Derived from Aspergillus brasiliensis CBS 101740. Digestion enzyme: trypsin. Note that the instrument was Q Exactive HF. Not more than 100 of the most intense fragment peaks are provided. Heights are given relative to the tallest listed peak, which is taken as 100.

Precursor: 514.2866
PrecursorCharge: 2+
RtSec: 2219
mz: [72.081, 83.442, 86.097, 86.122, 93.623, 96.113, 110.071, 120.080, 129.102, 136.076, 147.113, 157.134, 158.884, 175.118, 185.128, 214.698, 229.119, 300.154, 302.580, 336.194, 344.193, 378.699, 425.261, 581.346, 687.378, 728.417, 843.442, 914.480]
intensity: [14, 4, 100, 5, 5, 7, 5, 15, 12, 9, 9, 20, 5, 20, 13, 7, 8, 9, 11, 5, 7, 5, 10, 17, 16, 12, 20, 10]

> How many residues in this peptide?
Residue count: 9.

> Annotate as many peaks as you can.
175.12 -> y1+ +R | 425.26 -> y3+ +LH | 581.35 -> y5+ +GV | 728.42 -> y6+ +F | 843.44 -> y7+ +D | 914.48 -> y8+ +A | 185.13 -> b2+ +IA | 300.15 -> b3+ +D | 157.13 -> a2+ | 72.08 -> Imm-V | 86.10 -> Imm-L/I | 110.07 -> Imm-H | 120.08 -> Imm-F

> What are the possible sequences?
IADFGVLHR (confidence 0.99)

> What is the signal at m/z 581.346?
m/z 581.346 is identified as y5+, representing the last 5 residues (GVLHR), charge 1+.

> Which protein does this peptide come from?
Probable threonine--tRNA ligase, cytoplasmic (ASPBRDRAFT_171794, A0A1L9USN9), residues 411 to 419.

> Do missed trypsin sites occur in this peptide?
It has none.